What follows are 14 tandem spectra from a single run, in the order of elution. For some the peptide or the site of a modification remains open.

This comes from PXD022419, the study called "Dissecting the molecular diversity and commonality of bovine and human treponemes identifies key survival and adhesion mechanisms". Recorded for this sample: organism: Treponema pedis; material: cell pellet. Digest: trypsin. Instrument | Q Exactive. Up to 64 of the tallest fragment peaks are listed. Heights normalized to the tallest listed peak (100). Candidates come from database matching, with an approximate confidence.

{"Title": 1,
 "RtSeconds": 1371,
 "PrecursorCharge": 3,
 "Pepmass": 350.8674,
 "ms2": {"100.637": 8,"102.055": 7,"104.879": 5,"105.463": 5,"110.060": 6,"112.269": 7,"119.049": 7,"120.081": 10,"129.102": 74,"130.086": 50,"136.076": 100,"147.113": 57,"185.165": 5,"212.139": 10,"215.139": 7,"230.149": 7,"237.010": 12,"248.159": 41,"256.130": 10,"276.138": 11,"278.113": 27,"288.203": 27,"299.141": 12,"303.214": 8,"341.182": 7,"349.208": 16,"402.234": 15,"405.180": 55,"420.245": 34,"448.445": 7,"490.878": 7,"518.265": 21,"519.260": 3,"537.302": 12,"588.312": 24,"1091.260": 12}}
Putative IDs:
#1 M[Oxidation]KEIIATTK (near certain)
Fragment annotation:
* 102.06 = Imm-E
* 129.10 = y1-H2O
* 130.09 = y1-NH3
* 147.11 = y1
* 212.14 = b2-CH4SO
* 230.15 = y2-H2O
* 248.16 = y2
* 276.14 = b2
* 341.18 = b3-CH4SO
* 349.21 = y3
* 402.23 = y4-H2O
* 405.18 = b3
* 420.25 = y4
* 518.27 = b4

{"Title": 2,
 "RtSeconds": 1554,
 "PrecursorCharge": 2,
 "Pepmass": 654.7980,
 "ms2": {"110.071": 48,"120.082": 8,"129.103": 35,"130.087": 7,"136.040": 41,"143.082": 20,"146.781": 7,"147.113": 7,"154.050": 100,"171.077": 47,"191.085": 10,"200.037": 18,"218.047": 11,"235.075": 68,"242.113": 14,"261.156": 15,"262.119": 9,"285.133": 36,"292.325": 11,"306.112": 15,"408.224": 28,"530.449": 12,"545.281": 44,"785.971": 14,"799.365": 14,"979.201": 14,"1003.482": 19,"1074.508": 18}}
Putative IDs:
#1 SM[Oxidation]ASEEIHFNK (near certain)
Fragment annotation:
* 110.07 = Imm-H
* 120.08 = Imm-F
* 129.10 = y1-H2O
* 130.09 = y1-NH3
* 147.11 = y1
* 171.08 = b2-CH4SO
* 235.08 = b2
* 242.11 = b3-CH4SO
* 261.16 = y2
* 262.12 = int(FN)
* 285.13 = int(HF)
* 306.11 = b3
* 408.22 = y3
* 545.28 = y4
* 1003.48 = y8

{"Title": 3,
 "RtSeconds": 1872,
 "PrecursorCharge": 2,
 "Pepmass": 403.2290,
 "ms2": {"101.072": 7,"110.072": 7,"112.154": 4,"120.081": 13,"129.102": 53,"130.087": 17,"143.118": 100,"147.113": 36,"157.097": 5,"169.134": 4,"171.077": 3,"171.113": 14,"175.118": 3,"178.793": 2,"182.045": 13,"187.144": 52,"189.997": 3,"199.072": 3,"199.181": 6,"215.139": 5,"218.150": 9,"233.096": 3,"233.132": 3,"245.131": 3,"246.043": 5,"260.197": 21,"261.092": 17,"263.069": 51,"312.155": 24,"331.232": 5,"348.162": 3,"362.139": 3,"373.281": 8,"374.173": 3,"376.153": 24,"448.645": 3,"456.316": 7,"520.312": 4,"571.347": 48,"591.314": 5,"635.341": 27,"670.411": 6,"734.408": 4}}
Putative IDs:
#1 AVDM[Oxidation]LLK (near certain)
Fragment annotation:
* 129.10 = y1-H2O
* 130.09 = y1-NH3
* 143.12 = a2
* 147.11 = y1
* 171.11 = b2
* 260.20 = y2
* 362.14 = int(VDM[Oxidation])
* 373.28 = y3
* 376.15 = int(DM[Oxidation]L)
* 456.32 = y4-CH4SO
* 520.31 = y4
* 571.35 = y5-CH4SO
* 635.34 = y5
* 670.41 = y6-CH4SO
* 734.41 = y6

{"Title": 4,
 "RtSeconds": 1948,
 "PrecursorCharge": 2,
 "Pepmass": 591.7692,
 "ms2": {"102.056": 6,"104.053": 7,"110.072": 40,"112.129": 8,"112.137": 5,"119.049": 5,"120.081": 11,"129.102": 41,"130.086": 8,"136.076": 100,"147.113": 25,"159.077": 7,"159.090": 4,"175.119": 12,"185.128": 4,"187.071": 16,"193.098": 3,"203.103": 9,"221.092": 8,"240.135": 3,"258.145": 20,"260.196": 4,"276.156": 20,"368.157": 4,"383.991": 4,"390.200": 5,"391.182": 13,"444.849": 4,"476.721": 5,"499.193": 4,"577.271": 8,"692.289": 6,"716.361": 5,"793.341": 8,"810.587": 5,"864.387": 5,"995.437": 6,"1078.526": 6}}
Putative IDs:
#1 TEHMFFNEK (near certain)
Fragment annotation:
* 102.06 = Imm-E
* 104.05 = Imm-M
* 110.07 = Imm-H
* 120.08 = Imm-F
* 129.10 = y1-H2O
* 130.09 = y1-NH3
* 147.11 = y1
* 203.10 = a2
* 258.15 = y2-H2O
* 276.16 = y2
* 368.16 = b3
* 390.20 = y3
* 476.72 = y7++
* 499.19 = b4
* 793.34 = b6

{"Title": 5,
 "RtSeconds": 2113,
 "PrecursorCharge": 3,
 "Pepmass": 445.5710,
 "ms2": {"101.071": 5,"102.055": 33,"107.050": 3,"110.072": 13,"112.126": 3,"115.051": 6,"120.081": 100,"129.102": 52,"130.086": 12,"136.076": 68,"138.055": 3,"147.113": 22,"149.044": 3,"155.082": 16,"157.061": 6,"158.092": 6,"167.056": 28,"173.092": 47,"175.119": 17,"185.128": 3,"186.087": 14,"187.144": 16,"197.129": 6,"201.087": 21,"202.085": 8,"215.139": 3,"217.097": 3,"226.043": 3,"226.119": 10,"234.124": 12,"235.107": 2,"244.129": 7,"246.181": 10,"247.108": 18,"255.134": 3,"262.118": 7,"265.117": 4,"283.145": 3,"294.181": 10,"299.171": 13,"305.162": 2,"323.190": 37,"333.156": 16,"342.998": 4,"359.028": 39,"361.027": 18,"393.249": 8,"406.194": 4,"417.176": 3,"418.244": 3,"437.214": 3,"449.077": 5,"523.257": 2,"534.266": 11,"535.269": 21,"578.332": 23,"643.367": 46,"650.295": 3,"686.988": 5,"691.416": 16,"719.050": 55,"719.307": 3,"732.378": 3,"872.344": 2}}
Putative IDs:
#1 TIGNVDVENFVK (very likely)
Fragment annotation:
* 102.06 = Imm-E
* 120.08 = Imm-F
* 129.10 = y1-H2O
* 130.09 = y1-NH3
* 147.11 = y1
* 187.14 = a2
* 197.13 = y3++
* 215.14 = b2
* 246.18 = y2
* 393.25 = y3

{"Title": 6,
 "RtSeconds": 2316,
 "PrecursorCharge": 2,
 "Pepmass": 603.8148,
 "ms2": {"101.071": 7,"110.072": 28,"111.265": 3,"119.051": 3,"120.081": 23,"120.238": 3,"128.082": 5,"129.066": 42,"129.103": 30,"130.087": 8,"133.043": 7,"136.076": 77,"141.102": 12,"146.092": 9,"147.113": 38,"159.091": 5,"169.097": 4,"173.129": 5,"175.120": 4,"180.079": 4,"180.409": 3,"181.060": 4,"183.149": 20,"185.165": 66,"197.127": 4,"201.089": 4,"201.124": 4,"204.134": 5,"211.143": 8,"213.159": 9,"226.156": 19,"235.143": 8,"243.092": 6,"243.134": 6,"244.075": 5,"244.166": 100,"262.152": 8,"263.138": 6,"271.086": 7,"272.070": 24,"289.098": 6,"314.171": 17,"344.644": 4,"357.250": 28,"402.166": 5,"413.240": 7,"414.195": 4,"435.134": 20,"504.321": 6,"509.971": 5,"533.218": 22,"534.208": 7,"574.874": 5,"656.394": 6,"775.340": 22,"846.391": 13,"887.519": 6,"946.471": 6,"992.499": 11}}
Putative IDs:
#1 QC[Carbamidomethyl]YVIEAVPK (very likely)
Fragment annotation:
* 101.07 = a1
* 129.10 = y1-H2O
* 130.09 = y1-NH3
* 133.04 = Imm-C(cam)
* 136.08 = Imm-Y
* 147.11 = y1
* 185.17 = int(VI-CO)
* 197.13 = int(VP)
* 201.09 = int(EA)
* 213.16 = int(VI)
* 226.16 = y2-H2O
* 235.14 = int(YV-CO)
* 243.13 = int(IE)
* 244.17 = y2
* 263.14 = int(YV)
* 271.09 = b2-H2O
* 272.07 = b2-NH3
* 289.10 = b2
* 314.17 = int(IEA)
* 413.24 = int(VIEA)
* 435.13 = b3-NH3
* 533.22 = b4-H2O
* 534.21 = b4-NH3
* 656.39 = y6
* 775.34 = b6-H2O
* 846.39 = b7-H2O

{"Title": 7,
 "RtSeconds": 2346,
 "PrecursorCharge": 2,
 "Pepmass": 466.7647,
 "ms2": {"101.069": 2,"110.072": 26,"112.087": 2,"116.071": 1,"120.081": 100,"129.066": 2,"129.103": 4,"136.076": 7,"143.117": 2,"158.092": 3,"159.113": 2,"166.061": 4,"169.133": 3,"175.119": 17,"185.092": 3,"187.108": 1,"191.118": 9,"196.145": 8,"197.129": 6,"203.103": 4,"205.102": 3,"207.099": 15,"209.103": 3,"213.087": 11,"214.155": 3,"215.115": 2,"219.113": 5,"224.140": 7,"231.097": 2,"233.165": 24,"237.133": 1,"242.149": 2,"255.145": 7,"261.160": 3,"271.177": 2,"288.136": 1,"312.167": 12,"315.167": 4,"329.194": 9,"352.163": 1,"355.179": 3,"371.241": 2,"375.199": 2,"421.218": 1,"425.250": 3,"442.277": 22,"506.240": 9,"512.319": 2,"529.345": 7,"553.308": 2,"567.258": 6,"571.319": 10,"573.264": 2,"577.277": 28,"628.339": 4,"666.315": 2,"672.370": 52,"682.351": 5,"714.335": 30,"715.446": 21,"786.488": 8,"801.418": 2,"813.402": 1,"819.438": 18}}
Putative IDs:
#1 LFTEIGPR (near certain)
Fragment annotation:
* 112.09 = Imm-R-NH3
* 120.08 = Imm-F
* 158.09 = y1-NH3
* 175.12 = y1
* 203.10 = int(TE-CO)
* 213.09 = int(TE-H2O)
* 231.10 = int(TE)
* 233.17 = a2
* 255.15 = y2-NH3
* 261.16 = b2
* 312.17 = y3-NH3
* 329.19 = y3
* 425.25 = y4-NH3
* 442.28 = y4
* 553.31 = y5-H2O
* 571.32 = y5
* 672.37 = y6
* 819.44 = y7
Probably co-isolated: QLMPDVHAMAER/3 at m/z 466.56, with b2 242.15, y3 375.20, y4 506.24, y5 577.28, y6 714.34, y7 813.40

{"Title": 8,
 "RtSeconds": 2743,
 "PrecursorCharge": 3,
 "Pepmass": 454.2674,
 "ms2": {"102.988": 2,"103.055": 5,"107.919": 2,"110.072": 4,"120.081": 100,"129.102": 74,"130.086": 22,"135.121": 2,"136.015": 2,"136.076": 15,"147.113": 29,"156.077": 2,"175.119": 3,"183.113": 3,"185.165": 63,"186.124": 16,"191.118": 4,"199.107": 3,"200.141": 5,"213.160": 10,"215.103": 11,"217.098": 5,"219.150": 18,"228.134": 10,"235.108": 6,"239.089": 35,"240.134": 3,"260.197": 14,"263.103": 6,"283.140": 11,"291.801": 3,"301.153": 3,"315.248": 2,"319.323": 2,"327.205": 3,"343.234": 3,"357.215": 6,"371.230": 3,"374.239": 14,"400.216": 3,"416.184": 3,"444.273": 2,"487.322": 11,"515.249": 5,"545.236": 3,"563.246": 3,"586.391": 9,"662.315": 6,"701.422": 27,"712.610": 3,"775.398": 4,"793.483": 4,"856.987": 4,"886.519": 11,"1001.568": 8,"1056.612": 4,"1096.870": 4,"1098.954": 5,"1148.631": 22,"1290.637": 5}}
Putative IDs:
#1 IVFDGKDVINLK (near certain)
Fragment annotation:
* 120.08 = Imm-F
* 129.10 = y1-H2O
* 130.09 = y1-NH3
* 147.11 = y1
* 185.17 = a2
* 186.12 = int(GK)
* 200.14 = int(IN-CO)
* 213.16 = b2
* 215.10 = int(DV)
* 228.13 = int(IN)
* 235.11 = int(FD-CO)
* 260.20 = y2
* 263.10 = int(FD)
* 301.15 = int(DGK)
* 327.21 = int(VIN)
* 357.22 = y3-NH3
* 374.24 = y3
* 400.22 = int(GKDV)
* 487.32 = y4
* 586.39 = y5
* 701.42 = y6
* 775.40 = b7
* 1001.57 = y9
* 1148.63 = y10

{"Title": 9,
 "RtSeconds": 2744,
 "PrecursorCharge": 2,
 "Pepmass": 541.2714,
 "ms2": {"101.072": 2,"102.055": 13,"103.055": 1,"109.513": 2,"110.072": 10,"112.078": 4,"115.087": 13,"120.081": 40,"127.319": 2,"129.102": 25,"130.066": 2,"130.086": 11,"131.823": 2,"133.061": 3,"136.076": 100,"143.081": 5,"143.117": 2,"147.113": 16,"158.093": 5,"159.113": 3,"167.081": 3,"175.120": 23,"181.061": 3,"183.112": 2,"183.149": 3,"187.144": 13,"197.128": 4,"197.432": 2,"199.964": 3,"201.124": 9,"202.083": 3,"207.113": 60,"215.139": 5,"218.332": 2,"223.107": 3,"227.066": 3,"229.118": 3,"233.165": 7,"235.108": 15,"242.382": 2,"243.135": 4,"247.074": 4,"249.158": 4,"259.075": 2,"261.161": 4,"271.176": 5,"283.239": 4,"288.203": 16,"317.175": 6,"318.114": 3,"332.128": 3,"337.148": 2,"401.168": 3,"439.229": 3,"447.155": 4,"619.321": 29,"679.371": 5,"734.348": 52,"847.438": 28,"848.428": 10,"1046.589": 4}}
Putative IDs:
#1 AYIDMAELR (near certain)
Fragment annotation:
* 102.06 = Imm-E
* 136.08 = Imm-Y
* 158.09 = y1-NH3
* 175.12 = y1
* 201.12 = int(ID-CO)
* 207.11 = a2
* 215.14 = int(EL-CO)
* 229.12 = int(ID)
* 235.11 = b2
* 243.14 = int(EL)
* 247.07 = int(DM)
* 271.18 = y2-NH3
* 288.20 = y2
* 318.11 = int(DMA)
* 332.13 = int(MAE)
* 447.16 = int(DMAE)
* 619.32 = y5
* 734.35 = y6
* 847.44 = y7

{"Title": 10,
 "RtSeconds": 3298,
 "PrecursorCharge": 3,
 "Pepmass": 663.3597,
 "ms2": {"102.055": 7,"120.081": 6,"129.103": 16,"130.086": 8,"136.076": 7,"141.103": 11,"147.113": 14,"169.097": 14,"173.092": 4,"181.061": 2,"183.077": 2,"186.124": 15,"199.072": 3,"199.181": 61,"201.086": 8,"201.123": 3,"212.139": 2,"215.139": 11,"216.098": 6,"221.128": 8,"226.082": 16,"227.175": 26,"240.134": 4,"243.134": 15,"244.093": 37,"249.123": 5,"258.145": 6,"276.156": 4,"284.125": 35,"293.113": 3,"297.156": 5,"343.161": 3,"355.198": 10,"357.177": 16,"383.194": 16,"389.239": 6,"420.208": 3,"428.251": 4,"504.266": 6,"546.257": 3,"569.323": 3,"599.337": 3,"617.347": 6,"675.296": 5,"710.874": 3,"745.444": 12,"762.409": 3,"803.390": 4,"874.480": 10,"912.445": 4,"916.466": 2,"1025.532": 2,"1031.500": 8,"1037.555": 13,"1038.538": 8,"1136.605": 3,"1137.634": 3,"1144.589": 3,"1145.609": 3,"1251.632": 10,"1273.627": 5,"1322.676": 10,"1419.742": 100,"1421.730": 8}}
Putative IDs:
#1 ILENVPADVYEKLDLEK (near certain)
Fragment annotation:
* 102.06 = Imm-E
* 129.10 = y1-H2O
* 130.09 = y1-NH3
* 136.08 = Imm-Y
* 141.10 = int(PA-CO)
* 147.11 = y1
* 169.10 = int(PA)
* 199.18 = a2
* 215.14 = int(LE-CO)
* 216.10 = int(EN-CO)
* 226.08 = int(EN-H2O)
* 227.18 = b2
* 243.13 = int(LE)
* 244.09 = int(EN)
* 258.15 = y2-H2O
* 276.16 = y2
* 284.13 = int(PAD)
* 293.11 = int(YE)
* 343.16 = int(ENV)
* 357.18 = int(LEN)
* 383.19 = int(VPAD)
* 389.24 = y3
* 504.27 = y4
* 546.26 = int(PADVY)
* 569.32 = b5
* 599.34 = y5-H2O
* 617.35 = y5
* 675.30 = int(PADVYE)
* 745.44 = y6
* 874.48 = y7
* 1037.56 = y8
* 1136.61 = y9
* 1251.63 = y10
* 1322.68 = y11
* 1419.74 = y12

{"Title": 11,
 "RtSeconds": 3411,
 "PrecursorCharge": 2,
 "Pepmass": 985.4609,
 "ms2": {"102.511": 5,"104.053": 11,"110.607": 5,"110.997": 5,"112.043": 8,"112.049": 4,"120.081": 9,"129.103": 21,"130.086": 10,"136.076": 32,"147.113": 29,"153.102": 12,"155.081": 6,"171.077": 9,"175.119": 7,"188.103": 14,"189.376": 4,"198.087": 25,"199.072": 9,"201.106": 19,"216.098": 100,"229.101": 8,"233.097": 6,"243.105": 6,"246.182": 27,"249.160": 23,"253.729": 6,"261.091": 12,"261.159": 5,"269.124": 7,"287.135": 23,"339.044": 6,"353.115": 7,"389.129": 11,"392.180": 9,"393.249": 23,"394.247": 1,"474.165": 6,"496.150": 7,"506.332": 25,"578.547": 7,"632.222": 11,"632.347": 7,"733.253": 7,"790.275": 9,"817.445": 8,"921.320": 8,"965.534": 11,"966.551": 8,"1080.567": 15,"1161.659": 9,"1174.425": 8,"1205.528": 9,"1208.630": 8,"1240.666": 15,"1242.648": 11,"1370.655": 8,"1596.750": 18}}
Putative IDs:
#1 NTASPMC[Carbamidomethyl]QDTGMAVLFVK (near certain)
Fragment annotation:
* 104.05 = Imm-M
* 120.08 = Imm-F
* 129.10 = y1-H2O
* 130.09 = y1-NH3
* 147.11 = y1
* 188.10 = a2
* 198.09 = b2-H2O
* 199.07 = b2-NH3
* 201.11 = int(PM-CO)
* 216.10 = b2
* 229.10 = int(PM)
* 246.18 = y2
* 261.16 = int(LF)
* 269.12 = b3-H2O
* 287.14 = b3
* 389.13 = int(PMC[Carbamidomethyl])
* 393.25 = y3
* 506.33 = y4
* 965.53 = y9
* 1080.57 = y10
* 1208.63 = y11
* 1596.75 = y14

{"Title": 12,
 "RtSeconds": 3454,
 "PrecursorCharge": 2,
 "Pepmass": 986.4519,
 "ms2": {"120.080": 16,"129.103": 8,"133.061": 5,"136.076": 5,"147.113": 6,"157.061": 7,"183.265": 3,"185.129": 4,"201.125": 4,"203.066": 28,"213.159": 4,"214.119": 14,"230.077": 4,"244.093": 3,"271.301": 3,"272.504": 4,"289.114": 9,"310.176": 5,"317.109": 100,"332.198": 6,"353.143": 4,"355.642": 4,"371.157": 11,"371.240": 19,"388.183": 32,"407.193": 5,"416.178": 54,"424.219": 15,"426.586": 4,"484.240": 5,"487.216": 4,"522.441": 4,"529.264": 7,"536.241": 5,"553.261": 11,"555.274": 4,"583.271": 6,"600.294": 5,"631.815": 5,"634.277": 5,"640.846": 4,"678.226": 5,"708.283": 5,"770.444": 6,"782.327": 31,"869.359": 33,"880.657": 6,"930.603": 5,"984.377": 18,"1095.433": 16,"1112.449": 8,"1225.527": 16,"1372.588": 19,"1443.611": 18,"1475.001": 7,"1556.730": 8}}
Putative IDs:
#1 SDNVIAFLQDSGGDENYK (near certain)
Fragment annotation:
* 120.08 = Imm-F
* 129.10 = y1-H2O
* 136.08 = Imm-Y
* 147.11 = y1
* 185.13 = int(IA)
* 203.07 = b2
* 213.16 = int(VI)
* 214.12 = int(NV)
* 230.08 = int(DN)
* 244.09 = int(QD)
* 289.11 = a3
* 310.18 = y2
* 317.11 = b3
* 332.20 = int(IAF)
* 388.18 = a4
* 407.19 = y3-NH3
* 416.18 = b4
* 424.22 = y3
* 529.26 = b5
* 536.24 = y4-NH3
* 553.26 = y4
* 583.27 = b6-NH3
* 600.29 = b6
* 708.28 = y6-NH3
* 782.33 = y7
* 869.36 = y8
* 984.38 = y9
* 1095.43 = y10-NH3
* 1112.45 = y10
* 1225.53 = y11
* 1372.59 = y12
* 1443.61 = y13
* 1556.73 = y14

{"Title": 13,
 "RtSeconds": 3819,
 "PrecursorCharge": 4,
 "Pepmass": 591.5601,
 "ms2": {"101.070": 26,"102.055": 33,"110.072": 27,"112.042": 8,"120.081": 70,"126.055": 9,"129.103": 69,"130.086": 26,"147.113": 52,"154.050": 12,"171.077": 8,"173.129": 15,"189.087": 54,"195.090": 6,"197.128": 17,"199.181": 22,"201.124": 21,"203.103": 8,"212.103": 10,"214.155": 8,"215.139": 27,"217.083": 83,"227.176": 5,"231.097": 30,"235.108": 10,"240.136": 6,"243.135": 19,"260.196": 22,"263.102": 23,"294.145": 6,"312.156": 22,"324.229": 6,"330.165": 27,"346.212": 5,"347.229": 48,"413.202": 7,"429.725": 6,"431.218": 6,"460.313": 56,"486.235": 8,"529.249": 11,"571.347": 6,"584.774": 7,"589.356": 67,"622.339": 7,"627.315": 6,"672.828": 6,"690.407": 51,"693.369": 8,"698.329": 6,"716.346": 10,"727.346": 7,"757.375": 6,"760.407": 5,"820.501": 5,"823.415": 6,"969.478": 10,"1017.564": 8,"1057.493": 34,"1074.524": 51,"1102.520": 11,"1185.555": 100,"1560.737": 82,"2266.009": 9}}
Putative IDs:
#1 SELEKEFGHQIFDLTELSLK (near certain)
Fragment annotation:
* 101.07 = Imm-Q
* 102.06 = Imm-E
* 110.07 = Imm-H
* 120.08 = Imm-F
* 129.10 = y1-H2O
* 130.09 = y1-NH3
* 147.11 = y1
* 173.13 = int(LS-CO)
* 189.09 = a2
* 195.09 = int(GH)
* 197.13 = int(LT-H2O)
* 201.12 = int(LS)
* 203.10 = int(TE-CO)
* 215.14 = int(LT)
* 217.08 = b2
* 231.10 = int(TE)
* 235.11 = int(FD-CO)
* 243.14 = int(EL)
* 260.20 = y2
* 263.10 = int(FD)
* 312.16 = b3-H2O
* 330.17 = b3
* 347.23 = y3
* 460.31 = y4
* 529.25 = b9++
* 571.35 = y5-H2O
* 584.77 = b10-NH3++
* 589.36 = y5
* 690.41 = y6
* 698.33 = b6-H2O
* 716.35 = b6
* 1057.49 = b9
* 1185.56 = b10
* 1560.74 = b13

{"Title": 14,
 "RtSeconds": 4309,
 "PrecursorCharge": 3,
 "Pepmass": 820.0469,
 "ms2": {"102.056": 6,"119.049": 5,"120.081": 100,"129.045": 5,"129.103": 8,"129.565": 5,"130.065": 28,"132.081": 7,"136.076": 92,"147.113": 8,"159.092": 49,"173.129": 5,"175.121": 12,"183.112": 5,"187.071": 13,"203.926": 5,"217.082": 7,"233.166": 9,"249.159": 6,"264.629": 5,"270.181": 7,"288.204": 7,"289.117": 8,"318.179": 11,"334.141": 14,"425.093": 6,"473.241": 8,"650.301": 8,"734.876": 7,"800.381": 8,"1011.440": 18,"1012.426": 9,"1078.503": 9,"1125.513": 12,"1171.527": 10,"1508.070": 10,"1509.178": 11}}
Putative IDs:
#1 TPLFDPEAGWGYIDTEFSNGNK (toss-up)
Fragment annotation:
* 102.06 = Imm-E
* 120.08 = Imm-F
* 129.10 = y1-H2O
* 136.08 = Imm-Y
* 147.11 = y1
* 159.09 = Imm-W
* 217.08 = int(DT)
* 318.18 = y3
* 473.24 = int(PLFD)
* 800.38 = b7
* 1011.44 = y9
* 1171.53 = b11